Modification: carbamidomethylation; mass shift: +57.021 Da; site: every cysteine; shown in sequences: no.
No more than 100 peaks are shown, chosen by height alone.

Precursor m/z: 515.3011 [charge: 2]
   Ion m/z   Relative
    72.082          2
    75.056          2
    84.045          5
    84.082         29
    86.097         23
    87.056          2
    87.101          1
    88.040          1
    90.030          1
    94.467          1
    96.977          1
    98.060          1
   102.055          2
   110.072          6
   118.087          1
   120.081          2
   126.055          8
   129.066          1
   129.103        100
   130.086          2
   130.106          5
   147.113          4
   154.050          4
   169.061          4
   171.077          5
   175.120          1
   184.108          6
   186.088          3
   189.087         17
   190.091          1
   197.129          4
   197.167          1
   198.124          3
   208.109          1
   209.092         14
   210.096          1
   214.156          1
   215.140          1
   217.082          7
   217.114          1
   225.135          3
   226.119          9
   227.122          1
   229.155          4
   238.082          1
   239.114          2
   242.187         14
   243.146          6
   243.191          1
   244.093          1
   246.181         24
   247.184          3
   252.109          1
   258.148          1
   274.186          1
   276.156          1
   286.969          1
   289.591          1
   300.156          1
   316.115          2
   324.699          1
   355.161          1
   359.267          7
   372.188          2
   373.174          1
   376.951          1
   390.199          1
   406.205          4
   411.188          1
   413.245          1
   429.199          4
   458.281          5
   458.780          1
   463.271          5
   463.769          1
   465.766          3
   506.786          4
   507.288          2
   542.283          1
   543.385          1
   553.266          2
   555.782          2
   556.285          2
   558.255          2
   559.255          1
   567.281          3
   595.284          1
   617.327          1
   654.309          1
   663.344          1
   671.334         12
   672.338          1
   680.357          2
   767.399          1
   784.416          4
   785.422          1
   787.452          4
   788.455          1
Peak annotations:
| m/z | ion |
|---|---|
| 118.09 | y1 |
| 246.18 | y2 |
| 359.27 | y3 |
| 543.39 | y5 |
| 787.45 | y7 |
| 458.28 | y8++ |
| 243.15 | b2 |
| 372.19 | b3 |
| 558.26 | b5 |
| 671.33 | b6 |
| 784.42 | b7 |
| 229.16 | y2-NH3 |
| 225.14 | b2-H2O |
| 226.12 | b2-NH3 |
| 355.16 | b3-NH3 |
| 654.31 | b6-NH3 |
| 767.40 | b7-NH3 |
| 87.06 | a1 |
| 506.79 | parent-NH3++ |
| 300.16 | DAI internal |
| 316.12 | EDA internal |
| 373.17 | KED internal |
| 429.20 | EDAI internal |
| 72.08 | imm V |
| 84.05 | imm E-H2O |
| 84.08 | imm K-NH3 |
| 86.10 | imm L/I |
| 88.04 | imm D |
| 102.06 | imm E |
| 87.10 | imm L/I M+1 |
| 227.12 | b2-NH3 M+1 |
| 247.18 | y2 M+1 |
| 458.78 | y8++ M+1 |
| 507.29 | parent-NH3++ M+1 |
| 559.26 | b5 M+1 |
| 672.34 | b6 M+1 |
| 785.42 | b7 M+1 |
| 788.46 | y7 M+1 |
Top hit: NKEDAILKV
Match confidence: 0.99
Formula: C45H80N12O15
Theoretical neutral mass: 1028.5866 Da
Intensity explained: 40%
Bond coverage: 8 of 8
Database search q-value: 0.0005
Protein: Ribosome-recycling factor (frr, P56398)
Residues: 177-185
Precursor neutral mass: 1028.588 Da
Residues whose order the peaks leave open: none

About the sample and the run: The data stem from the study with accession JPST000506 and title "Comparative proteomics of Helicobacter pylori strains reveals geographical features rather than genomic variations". Sample conditions: organism: Helicobacter pylori. Proteins were cut into peptides with trypsin.